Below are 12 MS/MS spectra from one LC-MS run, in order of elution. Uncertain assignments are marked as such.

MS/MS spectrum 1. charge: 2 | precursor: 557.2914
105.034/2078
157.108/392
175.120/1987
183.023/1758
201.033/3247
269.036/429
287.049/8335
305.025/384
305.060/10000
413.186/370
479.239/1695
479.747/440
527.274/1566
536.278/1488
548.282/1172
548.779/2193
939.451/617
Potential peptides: unknown

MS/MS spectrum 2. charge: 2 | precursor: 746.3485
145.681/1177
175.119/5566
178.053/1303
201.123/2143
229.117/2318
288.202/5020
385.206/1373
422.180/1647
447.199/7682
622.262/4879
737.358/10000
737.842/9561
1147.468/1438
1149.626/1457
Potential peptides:
1) EVVGVDRDAESC[Carbamidomethyl]R	fairly high
Formula: C58H98N20O24S
Precursor error: +2.7 ppm
Backbone bonds with an ion: 6 of 12
Assigned peaks:
y1	175.119
y3	422.180
y5	622.262
y7^2+	447.199
b2	229.117
b4	385.206
y10-NH3	1147.468
a2	201.123
precursor-NH3^2+	737.842

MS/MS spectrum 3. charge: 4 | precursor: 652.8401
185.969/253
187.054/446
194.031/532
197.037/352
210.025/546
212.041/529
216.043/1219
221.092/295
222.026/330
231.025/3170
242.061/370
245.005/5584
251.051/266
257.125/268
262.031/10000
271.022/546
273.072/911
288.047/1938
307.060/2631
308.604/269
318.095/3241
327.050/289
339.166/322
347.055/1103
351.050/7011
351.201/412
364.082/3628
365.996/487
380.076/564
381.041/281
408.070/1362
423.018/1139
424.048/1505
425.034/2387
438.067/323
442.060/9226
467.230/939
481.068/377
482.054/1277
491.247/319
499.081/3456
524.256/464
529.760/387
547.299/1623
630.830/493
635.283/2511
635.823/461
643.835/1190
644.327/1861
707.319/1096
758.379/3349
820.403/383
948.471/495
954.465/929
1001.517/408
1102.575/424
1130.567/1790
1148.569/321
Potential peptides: unidentified

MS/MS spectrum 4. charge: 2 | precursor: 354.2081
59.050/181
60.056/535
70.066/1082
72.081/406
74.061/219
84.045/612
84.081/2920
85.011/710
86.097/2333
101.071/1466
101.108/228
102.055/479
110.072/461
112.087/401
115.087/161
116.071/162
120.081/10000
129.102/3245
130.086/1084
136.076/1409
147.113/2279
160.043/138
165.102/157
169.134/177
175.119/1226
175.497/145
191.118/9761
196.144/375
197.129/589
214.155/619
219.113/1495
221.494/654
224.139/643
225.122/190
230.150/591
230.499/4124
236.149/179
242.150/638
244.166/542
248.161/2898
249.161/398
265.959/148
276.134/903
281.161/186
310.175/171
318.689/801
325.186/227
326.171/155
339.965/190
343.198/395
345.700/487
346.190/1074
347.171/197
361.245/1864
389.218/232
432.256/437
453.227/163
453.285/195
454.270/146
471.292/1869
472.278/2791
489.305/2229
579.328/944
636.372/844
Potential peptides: no confident match

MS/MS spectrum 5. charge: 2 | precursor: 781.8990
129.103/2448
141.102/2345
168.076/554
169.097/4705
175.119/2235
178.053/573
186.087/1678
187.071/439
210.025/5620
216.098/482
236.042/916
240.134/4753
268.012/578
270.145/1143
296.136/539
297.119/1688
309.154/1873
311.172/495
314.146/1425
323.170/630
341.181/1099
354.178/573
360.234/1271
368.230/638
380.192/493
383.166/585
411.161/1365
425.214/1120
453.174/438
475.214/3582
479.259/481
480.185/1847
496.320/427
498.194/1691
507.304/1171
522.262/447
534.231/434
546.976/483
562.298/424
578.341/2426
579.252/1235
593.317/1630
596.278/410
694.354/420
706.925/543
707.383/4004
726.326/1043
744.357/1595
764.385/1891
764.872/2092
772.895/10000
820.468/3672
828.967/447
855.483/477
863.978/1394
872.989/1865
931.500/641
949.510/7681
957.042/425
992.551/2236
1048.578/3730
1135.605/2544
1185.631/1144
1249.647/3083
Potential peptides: unassigned

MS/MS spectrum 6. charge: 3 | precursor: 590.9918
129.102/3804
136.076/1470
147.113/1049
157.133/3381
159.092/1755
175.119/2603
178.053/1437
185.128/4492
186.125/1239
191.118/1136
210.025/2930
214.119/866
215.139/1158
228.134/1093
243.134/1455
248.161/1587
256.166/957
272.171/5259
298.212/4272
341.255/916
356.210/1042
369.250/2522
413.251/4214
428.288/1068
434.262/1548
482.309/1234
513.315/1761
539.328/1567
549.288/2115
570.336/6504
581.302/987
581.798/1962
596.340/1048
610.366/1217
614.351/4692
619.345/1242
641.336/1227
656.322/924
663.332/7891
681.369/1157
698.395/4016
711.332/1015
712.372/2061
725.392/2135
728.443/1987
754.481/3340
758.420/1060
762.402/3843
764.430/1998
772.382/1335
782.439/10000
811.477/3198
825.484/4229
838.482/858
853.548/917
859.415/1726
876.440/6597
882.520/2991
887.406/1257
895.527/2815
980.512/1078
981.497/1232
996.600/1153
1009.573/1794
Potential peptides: unknown
A peptide near this m/z would explain some peaks: ALLALQGPAAVR [z=2] - y1 175.119, b2 185.128, b3 298.212, b4 369.250, y5 513.315, y6 570.336, y7 698.395, y8 811.477, y9 882.520

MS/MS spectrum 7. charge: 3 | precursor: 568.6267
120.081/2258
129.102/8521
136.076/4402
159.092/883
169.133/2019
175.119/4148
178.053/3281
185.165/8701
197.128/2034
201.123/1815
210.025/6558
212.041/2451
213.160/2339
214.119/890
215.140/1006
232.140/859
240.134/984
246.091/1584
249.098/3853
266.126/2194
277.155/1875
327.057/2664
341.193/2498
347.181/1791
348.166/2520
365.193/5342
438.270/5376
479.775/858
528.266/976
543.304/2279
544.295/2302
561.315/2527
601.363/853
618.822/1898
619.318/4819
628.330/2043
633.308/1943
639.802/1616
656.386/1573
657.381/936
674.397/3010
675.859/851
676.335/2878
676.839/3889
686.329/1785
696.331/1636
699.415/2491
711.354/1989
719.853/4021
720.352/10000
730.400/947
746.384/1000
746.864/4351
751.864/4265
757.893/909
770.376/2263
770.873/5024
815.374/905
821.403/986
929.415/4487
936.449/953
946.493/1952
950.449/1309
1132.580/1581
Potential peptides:
1) IVNMNWEEIHPPPK	medium
Assigned peaks:
y4	438.270
y8	946.493
y9	1132.580
b2	213.160
y1-H2O	129.102
b13-H2O^2+	770.376
b13-NH3^2+	770.873
a2	185.165
imm W	159.092

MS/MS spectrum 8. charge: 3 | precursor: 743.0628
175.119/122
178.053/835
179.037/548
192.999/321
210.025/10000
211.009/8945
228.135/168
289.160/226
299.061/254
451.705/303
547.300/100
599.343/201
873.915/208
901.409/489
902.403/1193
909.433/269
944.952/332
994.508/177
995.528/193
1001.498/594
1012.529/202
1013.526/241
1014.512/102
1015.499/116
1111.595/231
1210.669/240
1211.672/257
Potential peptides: no peptide assigned

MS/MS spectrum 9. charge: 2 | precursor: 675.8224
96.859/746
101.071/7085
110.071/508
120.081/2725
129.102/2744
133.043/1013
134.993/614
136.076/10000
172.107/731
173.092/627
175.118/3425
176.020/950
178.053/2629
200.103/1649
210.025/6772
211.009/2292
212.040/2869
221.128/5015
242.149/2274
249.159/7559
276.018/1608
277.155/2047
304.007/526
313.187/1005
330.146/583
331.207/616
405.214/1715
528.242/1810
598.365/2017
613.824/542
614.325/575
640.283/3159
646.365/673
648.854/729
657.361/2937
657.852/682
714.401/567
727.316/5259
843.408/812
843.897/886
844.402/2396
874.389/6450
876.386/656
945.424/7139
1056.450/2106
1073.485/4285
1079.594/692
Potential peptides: unidentified
A peptide near this m/z would explain some peaks: YLQAFSGYMNR [z=2] - y1 175.118, b2 277.155, b3 405.214, y5 640.283, y6 727.316, y7 874.389, y8 945.424, y9 1073.485

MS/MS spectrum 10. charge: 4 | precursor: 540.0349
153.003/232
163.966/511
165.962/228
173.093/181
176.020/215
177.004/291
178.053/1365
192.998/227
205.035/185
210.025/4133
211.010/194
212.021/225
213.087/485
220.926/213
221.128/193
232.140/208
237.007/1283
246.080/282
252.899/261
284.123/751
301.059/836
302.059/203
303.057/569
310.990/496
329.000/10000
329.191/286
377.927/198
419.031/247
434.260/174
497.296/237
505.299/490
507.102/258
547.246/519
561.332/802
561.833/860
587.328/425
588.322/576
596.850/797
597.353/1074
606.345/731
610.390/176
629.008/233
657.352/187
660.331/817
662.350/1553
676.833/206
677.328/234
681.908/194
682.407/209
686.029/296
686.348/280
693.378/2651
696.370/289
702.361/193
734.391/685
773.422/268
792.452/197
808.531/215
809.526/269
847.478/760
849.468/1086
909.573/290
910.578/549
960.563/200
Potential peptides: unidentified

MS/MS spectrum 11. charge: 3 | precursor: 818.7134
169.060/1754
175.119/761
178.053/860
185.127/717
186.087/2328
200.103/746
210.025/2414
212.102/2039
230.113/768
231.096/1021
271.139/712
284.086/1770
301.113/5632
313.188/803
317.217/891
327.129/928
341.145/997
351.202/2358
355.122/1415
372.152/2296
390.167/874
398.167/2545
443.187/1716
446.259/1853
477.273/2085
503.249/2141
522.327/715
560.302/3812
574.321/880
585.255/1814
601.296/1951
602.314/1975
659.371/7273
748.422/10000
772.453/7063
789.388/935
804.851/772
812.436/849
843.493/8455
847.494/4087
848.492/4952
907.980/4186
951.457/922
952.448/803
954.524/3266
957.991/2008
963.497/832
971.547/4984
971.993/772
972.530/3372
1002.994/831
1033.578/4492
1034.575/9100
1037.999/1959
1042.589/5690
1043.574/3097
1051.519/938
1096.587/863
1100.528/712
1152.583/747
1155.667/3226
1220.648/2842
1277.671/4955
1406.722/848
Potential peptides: none found

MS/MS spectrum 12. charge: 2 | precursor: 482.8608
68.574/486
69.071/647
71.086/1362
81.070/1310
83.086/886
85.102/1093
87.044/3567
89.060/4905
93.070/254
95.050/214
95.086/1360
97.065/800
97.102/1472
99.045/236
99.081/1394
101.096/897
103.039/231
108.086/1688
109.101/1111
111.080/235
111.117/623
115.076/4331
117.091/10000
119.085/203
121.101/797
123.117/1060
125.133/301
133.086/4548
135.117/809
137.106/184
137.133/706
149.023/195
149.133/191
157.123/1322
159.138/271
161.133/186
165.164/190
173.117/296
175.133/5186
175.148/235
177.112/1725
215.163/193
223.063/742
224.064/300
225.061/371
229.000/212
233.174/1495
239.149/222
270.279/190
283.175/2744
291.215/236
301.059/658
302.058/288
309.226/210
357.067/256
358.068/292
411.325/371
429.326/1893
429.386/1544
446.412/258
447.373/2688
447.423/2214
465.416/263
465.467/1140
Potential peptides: no reliable match

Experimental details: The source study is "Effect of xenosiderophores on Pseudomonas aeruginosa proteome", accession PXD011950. Species of origin: Pseudomonas aeruginosa PAO1. The study asks how Pseudomonas aeruginosa changes its proteome when it senses siderophores made by other microbes (xenosiderophores). PAO1 was grown under iron starvation with or without different xenosiderophores, and cell lysates were analysed by shotgun proteomics in biological triplicates. Recorded for this sample: strain: PAO1; material: cell lysate; medium: iron-starvation medium. Digestion of the proteins employed trypsin. The data come from Q Exactive.